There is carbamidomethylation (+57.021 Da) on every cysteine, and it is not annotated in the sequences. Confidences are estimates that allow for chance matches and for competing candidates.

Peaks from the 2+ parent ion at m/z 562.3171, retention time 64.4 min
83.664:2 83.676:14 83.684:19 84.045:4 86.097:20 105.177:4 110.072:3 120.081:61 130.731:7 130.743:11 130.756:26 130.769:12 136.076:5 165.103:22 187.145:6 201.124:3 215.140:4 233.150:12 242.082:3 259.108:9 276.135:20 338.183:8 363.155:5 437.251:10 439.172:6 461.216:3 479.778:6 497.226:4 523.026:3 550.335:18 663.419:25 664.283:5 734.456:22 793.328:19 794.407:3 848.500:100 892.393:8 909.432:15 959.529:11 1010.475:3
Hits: {"FQNALIVRY": 0.98}
Monoisotopic mass: 1122.6186 Da; Error: +0.9 ppm; Explained intensity: 58%; Cleavages seen: 6 of 8; Neutral mass: 1122.620 Da; Residues the ladder does not order: F1-Q2, R8-Y9
Fragment assignments: y2 (338.183) | y3 (437.251) | y4 (550.335) | y5 (663.419) | y6 (734.456) | y7 (848.500) | b2 (276.135) | b4 (461.216) | y8-NH3 (959.529) | b2-NH3 (259.108) | imm. Q-NH3 (84.045) | imm. L/I (86.097) | imm. F (120.081) | imm. Y (136.076)

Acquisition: Taxon: Homo sapiens. No digest: the peptides were measured without adding a protease. For these measurements the instrument was Q Exactive HF.